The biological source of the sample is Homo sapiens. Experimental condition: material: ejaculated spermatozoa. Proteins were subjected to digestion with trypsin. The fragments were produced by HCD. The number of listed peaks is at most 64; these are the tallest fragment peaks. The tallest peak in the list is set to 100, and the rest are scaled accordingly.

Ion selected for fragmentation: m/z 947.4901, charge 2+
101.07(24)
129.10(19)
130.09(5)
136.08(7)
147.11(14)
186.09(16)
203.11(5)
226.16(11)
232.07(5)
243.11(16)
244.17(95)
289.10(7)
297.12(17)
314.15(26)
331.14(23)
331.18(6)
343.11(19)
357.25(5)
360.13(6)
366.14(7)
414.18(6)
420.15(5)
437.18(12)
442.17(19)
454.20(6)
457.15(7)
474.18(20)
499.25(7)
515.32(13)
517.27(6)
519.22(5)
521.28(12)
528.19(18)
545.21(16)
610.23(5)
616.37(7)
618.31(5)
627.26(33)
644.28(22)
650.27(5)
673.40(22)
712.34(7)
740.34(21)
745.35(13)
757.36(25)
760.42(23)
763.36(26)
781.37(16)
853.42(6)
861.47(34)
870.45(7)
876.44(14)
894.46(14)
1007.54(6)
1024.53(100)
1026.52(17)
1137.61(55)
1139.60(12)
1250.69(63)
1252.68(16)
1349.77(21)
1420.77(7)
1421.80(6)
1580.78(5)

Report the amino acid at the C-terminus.
Lysine, K.

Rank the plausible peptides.
* ANQC(cam)AVLIYTSGTTGIPK - 99%

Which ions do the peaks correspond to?
| m/z | ion |
|---|---|
| 1024.53 | y10+ |
| 244.17 | y2+ |
| 1250.69 | y12+ |
| 1137.61 | y11+ |
| 861.47 | y9+ |
| 627.26 | b6-NH3+ |
| 314.15 | b3+ |
| 757.36 | b7+ |
| 101.07 | Q immonium |
| 760.42 | y8+ |
| 644.28 | b6+ |
| 1349.77 | y13+ |
| 740.34 | b7-NH3+ |
| 474.18 | b4+ |
| 129.10 | y1-H2O+ |
| 528.19 | b5-NH3+ |
| 297.12 | b3-NH3+ |
| 186.09 | b2+ |
| 545.21 | b5+ |
| 243.11 | NQ internal |
| 147.11 | y1+ |
| 515.32 | y5+ |
| 226.16 | y2-H2O+ |
| 457.15 | b4-NH3+ |
| 136.08 | Y immonium |
| 616.37 | y6+ |
| 289.10 | QC(cam) internal |
| 870.45 | b8+ |
| 360.13 | QC(cam)A internal |
| 853.42 | b8-NH3+ |
| 130.09 | y1-NH3+ |
| 357.25 | y3+ |
| 232.07 | C(cam)A internal |

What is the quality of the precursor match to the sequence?
The theoretical m/z is 947.4906, which gives an error of -0.5 ppm.

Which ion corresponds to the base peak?
The peak at m/z 1024.53 belongs to y10+, i.e. the last 10 residues (YTSGTTGIPK), charge 1+.

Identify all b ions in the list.
b2, b3, b4, b5, b6, b7 and b8.